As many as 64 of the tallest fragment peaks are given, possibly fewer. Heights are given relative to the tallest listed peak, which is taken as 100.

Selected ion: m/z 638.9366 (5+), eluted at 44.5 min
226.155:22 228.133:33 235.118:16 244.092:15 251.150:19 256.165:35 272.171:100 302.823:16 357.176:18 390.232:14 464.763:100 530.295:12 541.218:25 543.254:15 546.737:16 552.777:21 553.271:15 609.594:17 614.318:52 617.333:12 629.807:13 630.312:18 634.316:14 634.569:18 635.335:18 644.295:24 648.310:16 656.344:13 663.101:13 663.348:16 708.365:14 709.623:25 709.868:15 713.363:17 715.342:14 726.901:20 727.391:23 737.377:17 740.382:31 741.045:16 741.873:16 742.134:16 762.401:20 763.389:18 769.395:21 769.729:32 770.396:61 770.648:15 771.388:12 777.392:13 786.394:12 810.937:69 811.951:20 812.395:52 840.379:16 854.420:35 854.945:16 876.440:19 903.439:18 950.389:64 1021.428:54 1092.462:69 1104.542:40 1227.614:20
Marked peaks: 390.232 -> y(4), 464.763 -> y(9)++, 614.318 -> y(12)++, 762.401 -> y(15)++, 810.937 -> y(16)++, 740.382 -> y(22)+++, 769.395 -> y(23)+++, 228.133 -> b(2), 357.176 -> b(3), 543.254 -> b(4), 656.344 -> b(5), 635.335 -> prec-H2O^5, 769.729 -> y(23)+++ isotope
ID: INEWLTKSPDGNKSPAPKPSDLRPGDVSGK (0.90)
Modifications: none
Formula: C139H224N40O46
Mass error: +1.5 ppm
Share of listed intensity explained: 26%
Bond coverage: 11 of 29
Protein: Caldesmon 1 (Cald1, E9QA15)
Residues: 721-750
Taxon: Mus musculus
Precursor neutral mass: 3189.647 Da
Order not shown by the fragments: I1-N2, T6-K7, P9-S14, A16-K18, P19-D21, L22-D26, V27-K30

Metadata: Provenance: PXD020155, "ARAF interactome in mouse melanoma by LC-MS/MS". Organism of origin: Mus musculus. Conditions of this sample: strain: NRAS-mutated mouse melanoma cells; material: cultured melanoma cells; medium: HAM F-12 with 10% fetal bovine serum; extract: anti-ARAF immunoprecipitation, on-bead tryptic digest. The peptides come from proteins digested with trypsin. MS instrument: Q Exactive HF-X | fragmentation: HCD.